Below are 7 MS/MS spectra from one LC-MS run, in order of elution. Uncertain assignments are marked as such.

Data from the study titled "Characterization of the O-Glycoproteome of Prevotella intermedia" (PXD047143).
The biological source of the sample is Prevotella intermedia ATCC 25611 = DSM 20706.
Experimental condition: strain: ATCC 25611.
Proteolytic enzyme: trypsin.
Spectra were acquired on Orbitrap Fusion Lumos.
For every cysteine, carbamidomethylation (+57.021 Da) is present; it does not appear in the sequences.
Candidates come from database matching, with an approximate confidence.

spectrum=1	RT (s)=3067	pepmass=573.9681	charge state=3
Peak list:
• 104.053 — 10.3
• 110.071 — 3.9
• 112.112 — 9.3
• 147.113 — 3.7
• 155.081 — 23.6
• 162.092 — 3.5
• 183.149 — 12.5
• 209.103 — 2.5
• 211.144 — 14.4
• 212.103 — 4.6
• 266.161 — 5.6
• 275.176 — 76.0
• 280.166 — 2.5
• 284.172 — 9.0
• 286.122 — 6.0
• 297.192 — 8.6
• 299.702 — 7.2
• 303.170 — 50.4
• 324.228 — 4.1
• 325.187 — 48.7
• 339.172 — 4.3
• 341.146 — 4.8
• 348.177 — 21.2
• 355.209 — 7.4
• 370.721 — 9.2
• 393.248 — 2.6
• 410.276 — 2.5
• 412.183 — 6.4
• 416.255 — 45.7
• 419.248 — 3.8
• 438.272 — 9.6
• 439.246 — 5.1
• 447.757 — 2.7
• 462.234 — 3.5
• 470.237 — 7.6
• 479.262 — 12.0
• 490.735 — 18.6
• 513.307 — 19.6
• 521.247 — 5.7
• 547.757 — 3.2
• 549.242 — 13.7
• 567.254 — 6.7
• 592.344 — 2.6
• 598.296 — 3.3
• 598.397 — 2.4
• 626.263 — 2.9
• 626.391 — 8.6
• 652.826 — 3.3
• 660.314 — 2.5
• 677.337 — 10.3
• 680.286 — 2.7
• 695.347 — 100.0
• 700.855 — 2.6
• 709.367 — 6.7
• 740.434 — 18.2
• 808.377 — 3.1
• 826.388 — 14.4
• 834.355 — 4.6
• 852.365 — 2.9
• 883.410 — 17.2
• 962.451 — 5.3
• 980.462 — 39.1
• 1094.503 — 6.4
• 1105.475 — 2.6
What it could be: {"(+26.02)-YILPINPGMPQDAHK": 0.90}
Calculated mass: 1718.8814 Da
Matched intensity: 89%
Backbone bonds with an ion: 13 of 14
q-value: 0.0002
Fragment annotation:
* 104.053 = imm M
* 110.071 = imm H
* 147.113 = y1+
* 155.081 = PG internal
* 162.092 = a1+
* 183.149 = LP-CO internal
* 209.103 = AH internal
* 211.144 = LP internal
* 212.103 = NP internal
* 266.161 = y2-H2O+
* 275.176 = a2+
* 284.172 = y2+
* 286.122 = PGM internal
* 303.170 = b2+
* 324.228 = ILP internal
* 325.187 = PIN internal
* 339.172 = y6-H2O++
* 341.146 = PQD internal
* 348.177 = y6++
* 355.209 = y3+
* 412.183 = PQDA internal
* 416.255 = b3+
* 438.272 = LPIN internal
* 470.237 = y4+
* 479.262 = PINPG internal
* 490.735 = y9++
* 513.307 = b4+
* 547.757 = y10++
* 549.242 = PQDAH internal
* 598.296 = y5+
* 598.397 = a5+
* 626.263 = PGMPQD internal
* 626.391 = b5+
* 652.826 = y12++
* 677.337 = y6-H2O+
* 695.347 = y6+
* 700.855 = y13-NH3++
* 709.367 = y13++
* 740.434 = b6+
* 808.377 = y7-H2O+
* 826.388 = y7+
* 883.410 = y8+
* 962.451 = y9-H2O+
* 980.462 = y9+
* 1094.503 = y10+

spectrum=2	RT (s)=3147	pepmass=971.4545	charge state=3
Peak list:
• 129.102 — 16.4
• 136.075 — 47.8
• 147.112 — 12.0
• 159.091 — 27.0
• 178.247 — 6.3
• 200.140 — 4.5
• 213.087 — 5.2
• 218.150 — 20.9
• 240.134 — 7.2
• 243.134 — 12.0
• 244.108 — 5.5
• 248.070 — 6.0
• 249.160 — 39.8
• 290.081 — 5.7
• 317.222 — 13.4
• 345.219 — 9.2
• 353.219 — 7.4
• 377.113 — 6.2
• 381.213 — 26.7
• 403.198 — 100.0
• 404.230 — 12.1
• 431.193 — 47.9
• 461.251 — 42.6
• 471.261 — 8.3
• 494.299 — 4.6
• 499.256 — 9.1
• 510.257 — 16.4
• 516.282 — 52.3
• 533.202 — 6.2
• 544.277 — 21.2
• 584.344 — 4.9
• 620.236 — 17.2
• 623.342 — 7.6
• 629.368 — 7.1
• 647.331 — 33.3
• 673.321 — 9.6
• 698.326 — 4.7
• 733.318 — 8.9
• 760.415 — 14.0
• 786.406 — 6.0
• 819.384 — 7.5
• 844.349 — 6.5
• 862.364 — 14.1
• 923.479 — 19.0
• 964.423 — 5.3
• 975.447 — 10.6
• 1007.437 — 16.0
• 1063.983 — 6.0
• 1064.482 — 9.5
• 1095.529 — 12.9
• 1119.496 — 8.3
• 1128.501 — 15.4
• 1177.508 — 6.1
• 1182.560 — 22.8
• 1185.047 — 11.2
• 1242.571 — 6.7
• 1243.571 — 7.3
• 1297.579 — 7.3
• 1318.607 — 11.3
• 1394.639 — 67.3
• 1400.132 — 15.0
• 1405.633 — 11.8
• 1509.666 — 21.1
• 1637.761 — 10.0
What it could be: {"IYN(-17.03)GLIELSCEKDPDSGDYLWGWAK": 0.75}
Fragment annotation:
* 129.102 = y1-H2O+
* 136.075 = imm Y
* 147.112 = y1+
* 159.091 = imm W
* 200.140 = y2-H2O+
* 213.087 = DP internal
* 218.150 = y2+
* 243.134 = IE internal
* 244.108 = WG internal
* 248.070 = SC internal
* 249.160 = a2+
* 290.081 = CE internal
* 377.113 = SCE internal
* 381.213 = N(-17.03)GLI internal
* 403.198 = a4+
* 404.230 = y3+
* 431.193 = b4+
* 461.251 = y4+
* 516.282 = a5+
* 533.202 = CEKD internal
* 544.277 = b5+
* 647.331 = y5+
* 760.415 = y6+
* 786.406 = b7+
* 819.384 = y14++
* 923.479 = y7+
* 1007.437 = y17++
* 1063.983 = y18++
* 1064.482 = y18++ 13C
* 1095.529 = y9+
* 1119.496 = y19-H2O++
* 1128.501 = y19++
* 1182.560 = y10+
* 1185.047 = y20++
* 1297.579 = y11+
* 1318.607 = y23++
* 1394.639 = y12+
* 1400.132 = y24++
* 1509.666 = y13+
* 1637.761 = y14+

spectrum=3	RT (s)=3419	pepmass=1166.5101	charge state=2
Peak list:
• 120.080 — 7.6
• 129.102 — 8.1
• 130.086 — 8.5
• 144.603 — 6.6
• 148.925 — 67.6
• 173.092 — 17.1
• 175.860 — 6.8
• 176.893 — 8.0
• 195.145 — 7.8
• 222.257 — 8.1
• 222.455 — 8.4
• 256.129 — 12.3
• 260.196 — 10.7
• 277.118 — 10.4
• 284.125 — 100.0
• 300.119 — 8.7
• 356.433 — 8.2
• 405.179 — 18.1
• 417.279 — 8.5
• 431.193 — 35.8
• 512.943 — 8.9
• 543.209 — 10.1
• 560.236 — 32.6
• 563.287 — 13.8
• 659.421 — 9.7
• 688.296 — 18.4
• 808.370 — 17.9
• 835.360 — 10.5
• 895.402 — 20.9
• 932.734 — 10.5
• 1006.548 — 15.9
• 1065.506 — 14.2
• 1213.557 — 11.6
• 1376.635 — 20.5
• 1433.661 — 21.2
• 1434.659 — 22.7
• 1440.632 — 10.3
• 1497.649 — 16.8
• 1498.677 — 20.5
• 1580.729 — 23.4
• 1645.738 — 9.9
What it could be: {"(+26.02)-EQFEQFGPMM(+15.99)GLSNMGDMIK": 0.45, "(+26.02)-EQFEQFGPM(+15.99)MGLSNMGDMIK": 0.40}
Same sequence; the site is what is uncertain.
Fragment annotation (top candidate):
* 120.080 = imm F
* 129.102 = y1-H2O+
* 130.086 = y1-NH3+
* 256.129 = a2+
* 260.196 = y2+
* 277.118 = FE internal
* 284.125 = b2+
* 405.179 = QFE internal
* 431.193 = b3+
* 543.209 = b4-NH3+
* 560.236 = b4+
* 563.287 = y5+
* 688.296 = b5+
* 808.370 = y7+
* 835.360 = b6+
* 895.402 = y8+
* 1065.506 = y10+
* 1376.635 = y13-CH4SO+
* 1433.661 = y14-CH4SO+
* 1434.659 = y14-CH4SO+ 13C
* 1440.632 = y13+
* 1497.649 = y14+
* 1580.729 = y15-CH4SO+

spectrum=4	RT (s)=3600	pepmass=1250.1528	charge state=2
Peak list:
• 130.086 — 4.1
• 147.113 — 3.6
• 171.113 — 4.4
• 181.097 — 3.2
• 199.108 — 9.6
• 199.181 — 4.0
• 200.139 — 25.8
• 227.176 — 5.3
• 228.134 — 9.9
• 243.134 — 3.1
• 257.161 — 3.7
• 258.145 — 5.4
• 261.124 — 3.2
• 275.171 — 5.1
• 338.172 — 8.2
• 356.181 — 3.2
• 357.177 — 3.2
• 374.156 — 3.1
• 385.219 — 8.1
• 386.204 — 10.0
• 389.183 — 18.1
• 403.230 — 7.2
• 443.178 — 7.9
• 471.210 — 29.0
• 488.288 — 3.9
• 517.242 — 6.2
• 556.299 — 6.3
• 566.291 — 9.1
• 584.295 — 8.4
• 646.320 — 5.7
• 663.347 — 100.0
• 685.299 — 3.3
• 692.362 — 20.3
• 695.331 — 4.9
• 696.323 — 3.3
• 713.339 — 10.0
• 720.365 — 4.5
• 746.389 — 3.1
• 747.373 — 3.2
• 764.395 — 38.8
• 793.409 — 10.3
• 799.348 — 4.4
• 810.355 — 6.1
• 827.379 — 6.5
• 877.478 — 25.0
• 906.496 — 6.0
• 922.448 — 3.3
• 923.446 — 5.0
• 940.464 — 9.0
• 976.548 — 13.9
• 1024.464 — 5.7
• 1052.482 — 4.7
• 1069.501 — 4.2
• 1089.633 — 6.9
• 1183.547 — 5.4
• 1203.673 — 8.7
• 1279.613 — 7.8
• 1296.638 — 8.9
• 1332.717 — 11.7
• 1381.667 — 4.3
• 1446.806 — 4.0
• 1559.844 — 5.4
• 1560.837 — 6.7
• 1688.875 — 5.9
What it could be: no peptide assigned

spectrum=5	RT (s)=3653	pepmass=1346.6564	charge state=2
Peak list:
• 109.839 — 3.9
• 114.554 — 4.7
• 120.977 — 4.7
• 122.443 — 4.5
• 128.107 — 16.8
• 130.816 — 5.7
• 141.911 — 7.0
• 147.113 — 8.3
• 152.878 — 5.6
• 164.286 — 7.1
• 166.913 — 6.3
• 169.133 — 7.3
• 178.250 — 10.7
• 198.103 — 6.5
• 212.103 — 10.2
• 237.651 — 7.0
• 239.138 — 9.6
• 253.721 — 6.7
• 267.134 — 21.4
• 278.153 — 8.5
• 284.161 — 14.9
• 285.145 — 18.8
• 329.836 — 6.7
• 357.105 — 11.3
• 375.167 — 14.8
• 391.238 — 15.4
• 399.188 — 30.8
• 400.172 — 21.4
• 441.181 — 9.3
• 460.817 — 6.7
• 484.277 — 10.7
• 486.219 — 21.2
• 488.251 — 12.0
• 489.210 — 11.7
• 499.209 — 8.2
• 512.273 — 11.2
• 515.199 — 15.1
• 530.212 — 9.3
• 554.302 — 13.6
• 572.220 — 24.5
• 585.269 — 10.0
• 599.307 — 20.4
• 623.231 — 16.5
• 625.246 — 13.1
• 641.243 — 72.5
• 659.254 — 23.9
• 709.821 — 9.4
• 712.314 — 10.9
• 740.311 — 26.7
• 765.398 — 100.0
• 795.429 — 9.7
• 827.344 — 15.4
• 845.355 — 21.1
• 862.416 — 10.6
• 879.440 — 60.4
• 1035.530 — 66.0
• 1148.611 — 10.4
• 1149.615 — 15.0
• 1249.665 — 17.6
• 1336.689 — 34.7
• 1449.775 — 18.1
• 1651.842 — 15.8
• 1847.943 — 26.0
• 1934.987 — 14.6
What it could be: {"(+42.01)-IEDDGSVSPVSDISTLGVNPNYLMK": 0.90}
Formula: C116H186N28O43S
Calculated mass: 2691.2949 Da
Matched intensity: 76%
Backbone bonds with an ion: 19 of 24
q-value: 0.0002
Fragment annotation:
* 128.107 = a1+
* 147.113 = y1+
* 212.103 = NP internal
* 267.134 = b2-H2O+
* 278.153 = y2+
* 284.161 = VSP internal
* 285.145 = b2+
* 375.167 = PNY internal
* 391.238 = y3+
* 399.188 = PVSD internal
* 400.172 = b3+
* 488.251 = PNYL internal
* 489.210 = NPNY internal
* 512.273 = PVSDI internal
* 515.199 = b4+
* 554.302 = y4+
* 572.220 = b5+
* 599.307 = PVSDIS internal
* 641.243 = b6-H2O+
* 659.254 = b6+
* 740.311 = b7-H2O+
* 765.398 = y6+
* 827.344 = b8-H2O+
* 845.355 = b8+
* 862.416 = y7-NH3+
* 879.440 = y7+
* 1035.530 = y9+
* 1148.611 = y10+
* 1249.665 = y11+
* 1336.689 = y12+
* 1449.775 = y13+
* 1651.842 = y15+
* 1847.943 = y17+
* 1934.987 = y18+

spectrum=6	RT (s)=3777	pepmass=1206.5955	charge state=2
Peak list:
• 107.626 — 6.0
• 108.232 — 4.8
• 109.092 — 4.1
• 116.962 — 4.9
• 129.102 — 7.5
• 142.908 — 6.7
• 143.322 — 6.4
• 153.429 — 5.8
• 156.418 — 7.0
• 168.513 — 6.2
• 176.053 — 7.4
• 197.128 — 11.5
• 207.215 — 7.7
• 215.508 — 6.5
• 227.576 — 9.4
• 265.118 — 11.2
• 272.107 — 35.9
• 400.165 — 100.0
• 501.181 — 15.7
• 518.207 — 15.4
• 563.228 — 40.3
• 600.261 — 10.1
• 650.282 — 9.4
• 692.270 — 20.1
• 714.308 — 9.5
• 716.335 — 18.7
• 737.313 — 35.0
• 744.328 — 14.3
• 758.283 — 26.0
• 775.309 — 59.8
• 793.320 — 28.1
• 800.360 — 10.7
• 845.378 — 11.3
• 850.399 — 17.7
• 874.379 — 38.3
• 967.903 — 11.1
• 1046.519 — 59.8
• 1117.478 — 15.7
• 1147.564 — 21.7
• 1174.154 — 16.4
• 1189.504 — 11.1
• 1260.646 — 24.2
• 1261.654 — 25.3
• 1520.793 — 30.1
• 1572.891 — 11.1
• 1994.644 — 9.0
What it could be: {"(+26.02)-MNQYETVFILTPVLSDEQMK": 0.90}
Calculated mass: 2411.1753 Da
Matched intensity: 65%
Backbone bonds with an ion: 12 of 19
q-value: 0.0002
Source protein: Small ribosomal subunit protein bS6 (rpsF, A0A0H5BL28)
Protein positions: 1-20
Fragment annotation:
* 129.102 = y1-H2O+
* 197.128 = PV internal
* 272.107 = b2+
* 400.165 = b3+
* 563.228 = b4+
* 650.282 = y5+
* 692.270 = b5+
* 737.313 = y6+
* 775.309 = b6-H2O+
* 793.320 = b6+
* 850.399 = y7+
* 874.379 = b7-H2O+
* 1046.519 = y9+
* 1147.564 = y10+
* 1260.646 = y11+
* 1261.654 = y11+ 13C
* 1520.793 = y13+

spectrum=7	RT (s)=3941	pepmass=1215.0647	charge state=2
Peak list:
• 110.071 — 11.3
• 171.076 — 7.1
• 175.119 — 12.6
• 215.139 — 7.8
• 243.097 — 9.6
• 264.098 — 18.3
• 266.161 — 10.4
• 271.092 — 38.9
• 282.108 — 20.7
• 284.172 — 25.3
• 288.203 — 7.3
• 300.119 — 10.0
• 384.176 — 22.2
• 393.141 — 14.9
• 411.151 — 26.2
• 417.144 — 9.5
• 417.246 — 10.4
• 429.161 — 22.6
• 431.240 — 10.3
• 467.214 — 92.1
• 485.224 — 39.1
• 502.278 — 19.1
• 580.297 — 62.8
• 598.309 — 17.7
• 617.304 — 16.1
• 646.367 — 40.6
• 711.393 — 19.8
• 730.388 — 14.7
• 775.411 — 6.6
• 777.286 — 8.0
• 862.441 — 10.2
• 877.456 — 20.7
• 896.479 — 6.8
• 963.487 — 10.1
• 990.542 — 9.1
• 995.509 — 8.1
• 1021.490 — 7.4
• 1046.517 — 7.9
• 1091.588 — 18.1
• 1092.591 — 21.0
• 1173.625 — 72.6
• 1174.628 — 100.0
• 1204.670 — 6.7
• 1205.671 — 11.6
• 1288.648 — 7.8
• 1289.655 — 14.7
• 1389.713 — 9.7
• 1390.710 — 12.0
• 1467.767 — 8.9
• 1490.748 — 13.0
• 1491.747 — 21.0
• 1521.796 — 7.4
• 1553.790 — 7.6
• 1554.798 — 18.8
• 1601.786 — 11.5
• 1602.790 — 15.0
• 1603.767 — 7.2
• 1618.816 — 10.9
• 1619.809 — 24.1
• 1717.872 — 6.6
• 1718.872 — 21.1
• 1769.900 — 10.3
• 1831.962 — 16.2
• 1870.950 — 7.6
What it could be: {"(+42.01)-EQEMTSQSDFITLFIDAFHK": 0.75}
Fragment annotation:
* 110.071 = imm H
* 266.161 = y2-H2O+
* 282.108 = b2-H2O+
* 284.172 = y2+
* 300.119 = b2+
* 411.151 = b3-H2O+
* 429.161 = b3+
* 431.240 = y3+
* 502.278 = y4+
* 617.304 = y5+
* 730.388 = y6+
* 877.456 = y7+
* 990.542 = y8+
* 1091.588 = y9+
* 1092.591 = y9+ 13C
* 1204.670 = y10+
* 1553.790 = y13+